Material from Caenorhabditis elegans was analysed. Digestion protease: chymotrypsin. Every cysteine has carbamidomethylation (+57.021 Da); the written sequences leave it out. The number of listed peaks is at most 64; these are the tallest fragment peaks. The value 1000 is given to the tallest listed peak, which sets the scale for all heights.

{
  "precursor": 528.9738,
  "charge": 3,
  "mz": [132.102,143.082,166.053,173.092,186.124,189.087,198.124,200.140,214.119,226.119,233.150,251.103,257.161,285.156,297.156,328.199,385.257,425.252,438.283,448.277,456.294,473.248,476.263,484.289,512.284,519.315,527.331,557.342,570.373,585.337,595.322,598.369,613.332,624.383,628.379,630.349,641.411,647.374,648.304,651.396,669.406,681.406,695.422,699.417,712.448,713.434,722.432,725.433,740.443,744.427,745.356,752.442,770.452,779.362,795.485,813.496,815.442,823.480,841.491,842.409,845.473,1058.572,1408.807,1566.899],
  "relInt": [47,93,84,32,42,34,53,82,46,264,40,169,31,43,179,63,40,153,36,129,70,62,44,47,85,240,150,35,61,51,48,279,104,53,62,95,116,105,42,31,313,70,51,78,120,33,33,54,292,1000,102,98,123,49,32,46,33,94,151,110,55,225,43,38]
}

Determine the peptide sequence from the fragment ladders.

The precursor is at m/z 528.9738, its charge is 3+, and its neutral mass is 1583.900 Da.

We read the y series from the C-terminus, starting from water plus a proton (19.018):
y1 132.102: +113.084 = L/I
y2 233.150: +101.048 = T
y4 448.277: +215.127 = a gap that could be K + S
y5 519.315: +71.038 = A
y6 647.374: +128.059 = Q
y7 744.427: +97.053 = P
y8 845.473: +101.046 = T
Gap between the last y ion and the whole peptide (MH+): 739.43 = a gap, left open

From a start of one proton (1.007), the b ions read from the N-terminal end:
b? 257.161: +256.154 = a gap that could be K + Q
b? 385.257: +128.096 = K
b? 456.294: +71.037 = A
b? 527.331: +71.037 = A
b? 598.369: +71.038 = A
b? 669.406: +71.037 = A
b? 740.443: +71.037 = A
b? 841.491: +101.048 = T

That gives [gap 256.154]KAAAAATPQA[gap 215.127]TL; these steps do not settle the rest. Any L could be I.

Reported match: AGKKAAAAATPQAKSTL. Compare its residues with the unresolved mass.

256.154: AGK, 256.154 by calculation
215.127: KS, 215.127 by calculation
Total: 1583.900 Da calculated, 1583.900 Da from the precursor.

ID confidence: 0.99
Peak labels: 132.102 is y1, 233.150 is y2, 448.277 is y4, 519.315 is y5, 647.374 is y6, 744.427 is y7, 845.473 is y8, 257.161 is b3, 385.257 is b4, 456.294 is b5, 527.331 is b6, 598.369 is b7, 669.406 is b8, 740.443 is b9, 841.491 is b10, 630.349 is y6-17, 438.283 is b5-18, 651.396 is b8-18, 722.432 is b9-18, 823.480 is b10-18, 570.373 is a7, 641.411 is a8, 712.448 is a9, 813.496 is a10, 143.082 is int AA, 173.092 is int AT, 186.124 is int GK, 189.087 is int ST, 198.124 is int PQ-28, 200.140 is int KA, 214.119 is int AAA, 226.119 is int PQ, 285.156 is int AAAA, 297.156 is int PQA, 328.199 is int QAK, 425.252 is int PQAK, 512.284 is int PQAKS, 613.332 is int PQAKST